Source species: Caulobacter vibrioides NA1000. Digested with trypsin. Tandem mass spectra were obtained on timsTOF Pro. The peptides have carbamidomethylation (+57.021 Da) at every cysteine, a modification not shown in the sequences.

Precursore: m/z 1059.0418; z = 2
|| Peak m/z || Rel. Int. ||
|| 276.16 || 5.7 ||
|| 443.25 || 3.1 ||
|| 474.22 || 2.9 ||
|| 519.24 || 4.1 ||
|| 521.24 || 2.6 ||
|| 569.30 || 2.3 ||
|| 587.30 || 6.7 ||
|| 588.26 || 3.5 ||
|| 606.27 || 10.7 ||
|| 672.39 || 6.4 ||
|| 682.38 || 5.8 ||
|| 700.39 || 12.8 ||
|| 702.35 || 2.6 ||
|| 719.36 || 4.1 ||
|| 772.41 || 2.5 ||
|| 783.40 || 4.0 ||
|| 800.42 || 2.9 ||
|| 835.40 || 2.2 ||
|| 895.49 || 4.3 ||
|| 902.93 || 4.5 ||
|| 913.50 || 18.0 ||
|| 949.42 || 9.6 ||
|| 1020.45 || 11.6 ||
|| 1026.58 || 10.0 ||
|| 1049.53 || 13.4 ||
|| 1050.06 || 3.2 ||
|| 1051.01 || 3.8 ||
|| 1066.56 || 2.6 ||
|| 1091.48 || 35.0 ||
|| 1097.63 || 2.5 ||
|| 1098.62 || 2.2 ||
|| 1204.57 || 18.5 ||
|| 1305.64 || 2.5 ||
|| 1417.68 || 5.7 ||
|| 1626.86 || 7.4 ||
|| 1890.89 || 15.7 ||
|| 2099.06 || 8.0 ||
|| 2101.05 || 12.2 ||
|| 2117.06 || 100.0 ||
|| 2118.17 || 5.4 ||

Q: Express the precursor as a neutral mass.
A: With 1.00728 as the proton mass, (m/z − 1.00728) × 2 = 2116.069 Da.

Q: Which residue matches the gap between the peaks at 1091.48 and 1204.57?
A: Gap of 113.09 observed, consistent with residue mass 113.08 for leucine or isoleucine (L/I).

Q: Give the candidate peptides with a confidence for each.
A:
1) IISESGLNVIAAN[Deamidated]DLSDGAEK [very likely, 95%]

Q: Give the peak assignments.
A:
precursor	2117.06
y11	1091.48
y12	1204.57
b9	913.50
y19	1890.89
b7	700.39
y10	1020.45
y6	606.27
b10	1026.58
y9	949.42
b6	587.30
a7	672.39
b7-18	682.38
y2	276.16
y14	1417.68
b9-18	895.49
y5	519.24
y7	719.36
y6-18	588.26
b4	443.25
b11	1097.63
b6-18	569.30

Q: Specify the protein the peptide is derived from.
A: Succinate--CoA ligase [ADP-forming] subunit beta (sucC, B8GYZ1), residues 370 to 390.